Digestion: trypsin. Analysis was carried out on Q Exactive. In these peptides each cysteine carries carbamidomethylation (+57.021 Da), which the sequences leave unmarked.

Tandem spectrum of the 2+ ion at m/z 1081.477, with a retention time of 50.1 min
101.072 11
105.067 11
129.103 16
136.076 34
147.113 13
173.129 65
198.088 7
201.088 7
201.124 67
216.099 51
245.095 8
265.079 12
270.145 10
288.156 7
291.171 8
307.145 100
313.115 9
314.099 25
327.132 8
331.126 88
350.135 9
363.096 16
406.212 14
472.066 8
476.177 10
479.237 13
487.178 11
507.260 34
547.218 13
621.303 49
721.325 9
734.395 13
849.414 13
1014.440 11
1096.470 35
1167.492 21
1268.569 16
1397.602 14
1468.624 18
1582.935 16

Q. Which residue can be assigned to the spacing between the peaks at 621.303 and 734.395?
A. Between the peaks lies a gap of 113.092, matching leucine or isoleucine (L/I), for which the residue mass is 113.084.

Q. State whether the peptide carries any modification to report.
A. No modifications to list.

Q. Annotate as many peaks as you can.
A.
147.113	y1
307.145	y2
406.212	y3
507.260	y4
621.303	y5
734.395	y6
849.414	y7
1096.470	y9
1167.492	y10
1268.569	y11
1397.602	y12
1468.624	y13
201.124	b2
288.156	b3
129.103	y1-H2O
270.145	b3-H2O
173.129	a2
198.088	SQ-H2O internal
201.088	AE internal
216.099	SQ internal
313.115	SQD-H2O internal
331.126	SQD internal
350.135	DYA internal
363.096	SCD internal
101.072	imm. Q
136.076	imm. Y

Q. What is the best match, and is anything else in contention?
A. SLSQDYAETASCDLNTVCK (confident, 99%)

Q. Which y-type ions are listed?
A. y1, y2, y3, y4, y5, y6, y7, y9, y10, y11, y12 and y13.